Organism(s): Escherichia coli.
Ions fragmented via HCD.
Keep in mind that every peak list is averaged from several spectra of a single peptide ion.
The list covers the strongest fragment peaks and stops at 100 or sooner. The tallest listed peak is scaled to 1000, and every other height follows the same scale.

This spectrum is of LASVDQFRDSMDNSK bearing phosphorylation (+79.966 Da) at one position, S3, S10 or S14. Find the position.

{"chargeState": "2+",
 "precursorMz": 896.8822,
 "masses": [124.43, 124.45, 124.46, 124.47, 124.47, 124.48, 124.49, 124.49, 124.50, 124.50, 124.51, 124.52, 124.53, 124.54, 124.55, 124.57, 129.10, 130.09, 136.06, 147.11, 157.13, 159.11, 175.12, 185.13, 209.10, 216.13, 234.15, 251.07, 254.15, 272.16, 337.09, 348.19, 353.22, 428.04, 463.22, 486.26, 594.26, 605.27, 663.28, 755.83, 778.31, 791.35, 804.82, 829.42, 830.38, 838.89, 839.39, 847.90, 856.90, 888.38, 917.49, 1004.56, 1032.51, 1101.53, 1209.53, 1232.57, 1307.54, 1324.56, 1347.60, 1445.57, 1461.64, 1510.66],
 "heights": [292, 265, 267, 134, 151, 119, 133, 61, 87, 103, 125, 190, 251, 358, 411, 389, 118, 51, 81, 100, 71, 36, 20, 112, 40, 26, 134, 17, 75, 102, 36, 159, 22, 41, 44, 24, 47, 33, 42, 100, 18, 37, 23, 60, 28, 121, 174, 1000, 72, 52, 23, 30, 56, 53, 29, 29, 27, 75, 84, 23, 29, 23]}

The modification is on S10: LASVDQFRDS[Phospho]MDNSK. A fit to y2 at 234.15, y3 at 348.19 and y5 at 594.26 is obtained with S10 and not with S14. Take b3 at 272.16, b5 at 486.26 and b9 at 1032.51: this evidence fits S10 and not S3.

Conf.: confident
Peak identities:
* 129.10 = y1-H2O
* 130.09 = y1-NH3
* 147.11 = y1
* 157.13 = a2
* 185.13 = b2
* 216.13 = y2-H2O
* 234.15 = y2
* 254.15 = b3-H2O
* 272.16 = b3
* 348.19 = y3
* 353.22 = b4-H2O
* 463.22 = y4
* 486.26 = b5
* 594.26 = y5
* 605.27 = y10-H3PO4++
* 663.28 = y6-H3PO4
* 755.83 = y13-H3PO4++
* 778.31 = y7-H3PO4
* 791.35 = y14-H3PO4++
* 804.82 = y13++
* 847.90 = prec-H3PO4++
* 888.38 = prec-NH3++
* 917.49 = b8
* 1032.51 = b9
* 1101.53 = b10-H3PO4
* 1209.53 = y10-H3PO4
* 1232.57 = b11-H3PO4
* 1324.56 = y11-H3PO4
* 1347.60 = b12-H3PO4
* 1445.57 = b12
* 1461.64 = b13-H3PO4
* 1510.66 = y13-H3PO4